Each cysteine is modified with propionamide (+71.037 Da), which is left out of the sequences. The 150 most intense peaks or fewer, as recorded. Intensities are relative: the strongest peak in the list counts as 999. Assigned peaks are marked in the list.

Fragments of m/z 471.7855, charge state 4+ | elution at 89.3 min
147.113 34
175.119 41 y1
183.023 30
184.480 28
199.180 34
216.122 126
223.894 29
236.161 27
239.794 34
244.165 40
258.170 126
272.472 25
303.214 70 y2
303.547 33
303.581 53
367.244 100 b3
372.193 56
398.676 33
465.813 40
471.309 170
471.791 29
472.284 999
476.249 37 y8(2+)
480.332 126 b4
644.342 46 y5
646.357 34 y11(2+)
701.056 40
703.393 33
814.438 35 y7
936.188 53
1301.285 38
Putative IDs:
#1 RPLILQLVHVAPEDKR (0.99)
Modifications: none; Chemical formula: C85H146N26O22; Share of listed intensity explained: 19%; Bonds covered: 8 of 15; Organism: Bos taurus; Precursor neutral mass: 1883.113 Da

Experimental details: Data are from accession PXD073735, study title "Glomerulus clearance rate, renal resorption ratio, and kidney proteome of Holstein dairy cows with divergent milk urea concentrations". The sample originates from Bos taurus. Recorded for this sample: strain: German Holstein; material: kidney cortex and medulla; medium: total mixed ration, 15% crude protein. The peptides result from digestion with trypsin. Spectra were acquired on Q Exactive HF.